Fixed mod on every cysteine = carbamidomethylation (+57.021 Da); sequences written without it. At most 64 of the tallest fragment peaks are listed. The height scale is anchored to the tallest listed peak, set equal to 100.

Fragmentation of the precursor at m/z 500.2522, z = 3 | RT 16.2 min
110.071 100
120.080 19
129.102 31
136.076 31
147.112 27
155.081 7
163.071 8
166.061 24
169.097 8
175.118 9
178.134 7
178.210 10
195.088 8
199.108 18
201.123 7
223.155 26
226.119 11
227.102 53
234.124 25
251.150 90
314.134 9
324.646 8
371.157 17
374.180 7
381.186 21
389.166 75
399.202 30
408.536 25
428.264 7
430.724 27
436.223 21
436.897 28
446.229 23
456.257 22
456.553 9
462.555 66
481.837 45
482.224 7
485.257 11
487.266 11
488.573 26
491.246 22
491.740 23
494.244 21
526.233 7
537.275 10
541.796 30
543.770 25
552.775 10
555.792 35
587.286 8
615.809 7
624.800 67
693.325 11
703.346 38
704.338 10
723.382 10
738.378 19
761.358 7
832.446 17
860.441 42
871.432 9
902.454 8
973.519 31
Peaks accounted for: {"163.07": "y2", "389.17": "y4", "526.23": "y5", "738.38": "y7", "552.78": "y11++", "624.80": "y13++", "693.33": "y14++", "462.56": "y14+++", "251.15": "b2", "537.28": "b6", "761.36": "b8", "381.19": "b8++", "860.44": "b9", "430.72": "b9++", "973.52": "b10", "487.27": "b10++", "555.79": "b11++", "371.16": "y4-H2O", "543.77": "y11-H2O++", "587.29": "y12-H2O++", "703.35": "b14-H2O++", "223.16": "a2", "832.45": "a9", "494.24": "p-H2O+++", "195.09": "internal HG", "199.11": "internal PE-CO", "227.10": "internal PE", "314.13": "internal PES", "110.07": "imm H"}
Peptide candidates:
1. LHGSAASHVLHPESG (prob. 0.99)
Mods: none; Chemical formula: C64H99N21O21; Calculated monoisotopic mass: 1497.7324 Da; Explained intensity: 59%; Bond coverage: 9 of 14; Measured neutral mass: 1497.735 Da; Peptide ends: one end was not made by the enzyme; Order not fixed by the main ion series: G3-S4, S7-H8, P12-E13, S14-G15

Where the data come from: Sample conditions: run type: standard; material: synthetic tryptic peptide pool. Spectra were recorded on Orbitrap Fusion ETD using HCD fragmentation. Origin: chemical peptide synthesis.